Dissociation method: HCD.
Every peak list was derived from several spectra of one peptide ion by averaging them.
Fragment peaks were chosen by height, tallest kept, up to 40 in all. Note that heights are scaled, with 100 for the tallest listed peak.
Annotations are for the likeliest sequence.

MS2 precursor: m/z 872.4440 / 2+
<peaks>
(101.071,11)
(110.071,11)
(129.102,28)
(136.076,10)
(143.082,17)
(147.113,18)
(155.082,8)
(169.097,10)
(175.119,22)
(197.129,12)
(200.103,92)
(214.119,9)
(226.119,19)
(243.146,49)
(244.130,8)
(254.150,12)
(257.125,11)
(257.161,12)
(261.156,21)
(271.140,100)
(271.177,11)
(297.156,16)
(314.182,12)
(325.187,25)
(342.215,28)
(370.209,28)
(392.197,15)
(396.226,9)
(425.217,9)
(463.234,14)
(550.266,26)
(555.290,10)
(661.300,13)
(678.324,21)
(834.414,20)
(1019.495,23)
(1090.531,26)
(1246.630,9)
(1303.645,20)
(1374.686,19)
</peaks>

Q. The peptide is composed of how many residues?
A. Length: 20 residues.

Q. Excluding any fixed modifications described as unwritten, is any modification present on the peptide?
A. No modification to report.

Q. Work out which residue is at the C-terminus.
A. Lysine, i.e. K.

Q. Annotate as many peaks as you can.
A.
b4	271.140
b3	200.103
y2-H2O	243.146
b5	370.209
y1-H2O	129.102
a5	342.215
y5	550.266
y11	1090.531
y10	1019.495
y6	678.324
y2	261.156
y14	1303.645
y8	834.414
y15	1374.686
y1	147.113
b2	143.082
y3	392.197
y4	463.234
y6-NH3	661.300
imm. Q	101.071
int AGQ	257.125
b8	555.290
int GGV	214.119
y13	1246.630
y2-NH3	244.130

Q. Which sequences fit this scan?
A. AAGAVAGGVAGQGVQSAMNK (confidence 0.99)

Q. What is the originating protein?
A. Outer membrane lipoprotein SlyB (slyB, P0A905), residues 89 to 108.